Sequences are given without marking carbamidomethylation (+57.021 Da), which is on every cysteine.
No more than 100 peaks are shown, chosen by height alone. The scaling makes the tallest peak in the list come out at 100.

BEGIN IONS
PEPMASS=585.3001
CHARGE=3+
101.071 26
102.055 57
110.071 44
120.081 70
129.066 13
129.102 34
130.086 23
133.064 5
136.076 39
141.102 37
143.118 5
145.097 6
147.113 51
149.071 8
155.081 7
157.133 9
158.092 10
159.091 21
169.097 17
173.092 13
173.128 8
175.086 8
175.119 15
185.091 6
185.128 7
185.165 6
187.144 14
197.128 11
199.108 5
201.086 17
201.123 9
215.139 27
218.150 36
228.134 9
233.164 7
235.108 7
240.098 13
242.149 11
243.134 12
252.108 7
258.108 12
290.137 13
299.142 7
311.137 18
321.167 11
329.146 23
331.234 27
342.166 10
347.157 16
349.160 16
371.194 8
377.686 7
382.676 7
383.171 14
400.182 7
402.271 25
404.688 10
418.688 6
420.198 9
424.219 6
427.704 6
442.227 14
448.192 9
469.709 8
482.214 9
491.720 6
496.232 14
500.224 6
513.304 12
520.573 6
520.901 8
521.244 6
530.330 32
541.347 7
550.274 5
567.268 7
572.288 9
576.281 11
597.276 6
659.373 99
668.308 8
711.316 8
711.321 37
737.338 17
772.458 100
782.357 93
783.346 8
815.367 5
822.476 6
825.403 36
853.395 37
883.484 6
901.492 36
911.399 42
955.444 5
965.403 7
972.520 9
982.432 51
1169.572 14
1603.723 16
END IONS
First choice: APGGHFTNAEIEQALAK (very strong)
Elemental formula: C77H120N22O25 | Calculated monoisotopic mass: 1752.8795 Da | Error: -0.6 ppm | Explained intensity: 69% | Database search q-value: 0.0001 | Protein: Alanine--glyoxylate aminotransferase (agxtb, Q6PHK4) | Protein positions: 159-175 | Measured neutral mass: 1752.878 Da | Order taken from the database: A1-P2, G3-H5
Peak assignments: 101.071 (immonium Q), 102.055 (immonium E), 110.071 (immonium H), 120.081 (immonium F), 129.102 (y1-H2O), 130.086 (y1-NH3), 141.102 (a2), 147.113 (y1), 155.081 (internal PG), 157.133 (internal AL-CO), 169.097 (b2), 173.092 (internal AE-CO), 185.128 (internal AL), 201.086 (internal AE), 201.123 (y2-NH3), 215.139 (internal EI-CO), 218.150 (y2), 240.098 (internal EQ-H2O), 243.134 (internal EI), 252.108 (internal GGH), 258.108 (internal EQ), 311.137 (internal EQA-H2O), 329.146 (internal EQA), 331.234 (y3), 349.160 (internal PGGH), 371.194 (internal IEQ), 382.676 (b8-H2O++), 383.171 (b8-NH3++), 402.271 (y4), 418.688 (b9-NH3++), 420.198 (b5), 442.227 (internal IEQA), 491.720 (b10++), 496.232 (internal PGGHF), 500.224 (internal HFTN), 513.304 (y5-NH3), 530.330 (y5), 567.268 (b6), 597.276 (internal PGGHFT), 659.373 (y6), 668.308 (b7), 772.458 (y7), 782.357 (b8), 825.403 (a9), 853.395 (b9), 883.484 (y8-H2O), 901.492 (y8), 965.403 (b10-NH3), 982.432 (b10)

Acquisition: Sample organism: Danio rerio. Recorded for this sample: material: larval heads. The protease used was trypsin. The data come from Q Exactive. Peaks come from MaxQuant's processed lists, in which most multiply charged fragments are given as 1+.